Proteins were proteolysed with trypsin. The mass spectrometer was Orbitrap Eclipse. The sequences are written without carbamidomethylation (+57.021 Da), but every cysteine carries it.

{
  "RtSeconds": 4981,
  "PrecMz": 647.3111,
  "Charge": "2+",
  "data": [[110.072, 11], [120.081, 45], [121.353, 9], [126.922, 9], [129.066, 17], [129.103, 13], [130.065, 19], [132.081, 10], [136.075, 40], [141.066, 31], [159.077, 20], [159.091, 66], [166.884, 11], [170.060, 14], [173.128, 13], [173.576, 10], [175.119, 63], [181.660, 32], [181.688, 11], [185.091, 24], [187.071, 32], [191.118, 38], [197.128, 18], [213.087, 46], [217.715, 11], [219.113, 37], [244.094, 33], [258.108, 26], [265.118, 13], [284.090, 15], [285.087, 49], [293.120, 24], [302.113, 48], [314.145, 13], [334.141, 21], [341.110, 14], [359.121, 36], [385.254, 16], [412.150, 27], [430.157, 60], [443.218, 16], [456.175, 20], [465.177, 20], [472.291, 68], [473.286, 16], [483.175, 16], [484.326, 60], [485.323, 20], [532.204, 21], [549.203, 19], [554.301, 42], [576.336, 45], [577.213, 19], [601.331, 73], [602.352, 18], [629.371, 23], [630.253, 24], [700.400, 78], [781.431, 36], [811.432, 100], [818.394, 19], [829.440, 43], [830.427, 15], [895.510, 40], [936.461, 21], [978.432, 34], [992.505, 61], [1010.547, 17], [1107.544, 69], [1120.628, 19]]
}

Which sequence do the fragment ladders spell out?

The precursor's neutral mass is 1292.608 Da, given m/z 647.3111 and charge 2+.

y-ion ladder, read starting at the C-terminus, from H2O plus a proton (19.018):
y1 175.119: +156.101 = R
y3 385.254: +210.135 = a mass that would fit L/I + P
y4 472.291: +87.037 = S
y5 601.331: +129.040 = E
y6 700.400: +99.069 = V
y7 829.440: +129.040 = E
y8 992.505: +163.065 = Y
y9 1107.544: +115.039 = D
From the final y ion to the full peptide (MH+): 186.07 = W

b ladder as read from the N-terminus, with a proton (1.007) as the base:
b2 302.113: +301.106 = a mass that would fit D + W
b3 465.177: +163.064 = Y

Partial sequence: WDYEVES{210.135}R.

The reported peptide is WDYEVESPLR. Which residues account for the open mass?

The gap of 210.135 is PL, calculated 210.137.
Whole peptide: calculated 1292.604 Da, measured 1292.608.

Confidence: 99%
Annotation:
* 136.075 = imm. Y
* 159.091 = imm. W
* 175.119 = y(1)
* 302.113 = b(2)
* 385.254 = y(3)
* 465.177 = b(3)
* 472.291 = y(4)
* 601.331 = y(5)
* 700.400 = y(6)
* 811.432 = y(7)-H2O
* 829.440 = y(7)
* 992.505 = y(8)
* 1107.544 = y(9)